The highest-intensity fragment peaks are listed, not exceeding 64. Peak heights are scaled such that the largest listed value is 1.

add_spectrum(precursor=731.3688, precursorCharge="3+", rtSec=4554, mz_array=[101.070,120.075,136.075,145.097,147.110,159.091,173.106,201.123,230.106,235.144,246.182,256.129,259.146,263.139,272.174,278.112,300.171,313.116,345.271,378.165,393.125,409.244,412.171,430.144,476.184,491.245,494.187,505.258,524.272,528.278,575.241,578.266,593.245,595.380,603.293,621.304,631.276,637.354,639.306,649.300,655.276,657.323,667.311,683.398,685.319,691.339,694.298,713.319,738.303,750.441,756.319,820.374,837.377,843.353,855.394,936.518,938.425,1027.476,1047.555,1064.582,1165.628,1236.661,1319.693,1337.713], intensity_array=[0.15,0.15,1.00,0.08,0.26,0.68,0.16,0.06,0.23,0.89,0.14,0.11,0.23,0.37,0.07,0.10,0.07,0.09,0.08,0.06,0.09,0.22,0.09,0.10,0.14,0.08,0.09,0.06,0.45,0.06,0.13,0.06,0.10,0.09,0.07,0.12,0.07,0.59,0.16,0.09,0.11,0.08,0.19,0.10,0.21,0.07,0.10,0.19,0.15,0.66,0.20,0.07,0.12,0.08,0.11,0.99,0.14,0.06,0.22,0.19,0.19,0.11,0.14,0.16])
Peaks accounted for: immonium Y at 136.075, y7 at 936.518, a2 at 235.144, immonium W at 159.091, y6 at 750.441, y5 at 637.354, y4 at 524.272, b2 at 263.139, y1 at 147.110, y3 at 409.244, y8-NH3 at 1047.555, b6 at 756.319, y9 at 1165.628, y8 at 1064.582, y11 at 1337.713, immonium Q at 101.070, b6-H2O at 738.303, y2 at 246.182, b8-H2O at 938.425, y11-H2O at 1319.693, b7-H2O at 837.377, y10 at 1236.661, b7 at 855.394, b5 at 655.276, int. YN at 278.112, int. YNDT at 494.187, int. WL at 300.171, int. WL-CO at 272.174, int. TV at 201.123, int. DYV at 378.165, b9 at 1027.476
Assignment: YVYNDTVTATQWLIDYVK
How sure: 99%
Competing matches: none found
Theoretical neutral mass: 2191.0837 Da
Cleavages seen: 14 of 17

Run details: Proteolysis was carried out with trypsin.